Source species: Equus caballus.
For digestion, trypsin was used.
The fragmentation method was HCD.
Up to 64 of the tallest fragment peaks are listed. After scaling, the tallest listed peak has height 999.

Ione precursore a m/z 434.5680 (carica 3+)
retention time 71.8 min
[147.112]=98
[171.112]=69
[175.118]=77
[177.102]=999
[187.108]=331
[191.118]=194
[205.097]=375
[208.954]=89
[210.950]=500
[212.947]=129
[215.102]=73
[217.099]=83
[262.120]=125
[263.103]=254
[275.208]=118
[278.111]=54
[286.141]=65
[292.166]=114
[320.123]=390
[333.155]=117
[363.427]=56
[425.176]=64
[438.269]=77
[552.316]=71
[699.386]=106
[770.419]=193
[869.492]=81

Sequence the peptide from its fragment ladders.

Precursor at m/z 434.5680 and 3+, hence neutral mass 1300.682 Da.

Start at 19.018 (water plus a proton) and follow the y series from the C-terminus:
y1 147.112: +128.094 = K
y2 275.208: +128.096 = K
y3 438.269: +163.061 = Y
y4 552.316: +114.047 = N
y5 699.386: +147.070 = F
y6 770.419: +71.033 = A
y7 869.492: +99.073 = V
From: last y ion; to: whole peptide (MH+); difference: 432.20 = a stretch that the mass alone does not identify

Sequence with mass gaps: <432.20>VAFNYKK.

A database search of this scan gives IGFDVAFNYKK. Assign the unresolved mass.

432.20: IGFD, 432.201 by calculation
Calculated mass 1300.682 Da; observed 1300.682 Da.

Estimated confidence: 99%
Peak labels: 147.112: y1 | 275.208: y2 | 438.269: y3 | 552.316: y4 | 699.386: y5 | 770.419: y6 | 869.492: y7 | 171.112: b2